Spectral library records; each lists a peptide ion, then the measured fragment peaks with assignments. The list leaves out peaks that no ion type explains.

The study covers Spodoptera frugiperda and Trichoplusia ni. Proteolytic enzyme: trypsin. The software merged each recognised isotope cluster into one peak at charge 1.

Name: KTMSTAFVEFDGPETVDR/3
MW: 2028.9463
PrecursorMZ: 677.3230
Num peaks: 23
120.081 46 immonium F
175.119 20 y_1
227.103 5 int PE
229.117 5 int VE
235.108 4 int FD-CO
263.104 5 int FD
358.683 17 y_6++
389.213 6 y_3
490.261 22 y_4
601.298 5 y_5-H2O
619.302 14 y_5
620.309 23 b_6
716.358 41 y_6
739.378 5 a_7
749.363 6 b_7-H2O
767.375 71 b_7
773.379 100 y_7
866.441 28 b_8
888.406 51 y_8
1017.474 5 y_9-H2O
1035.471 39 y_9
1164.518 23 y_10
1257.576 5 b_11
Reliability: 99%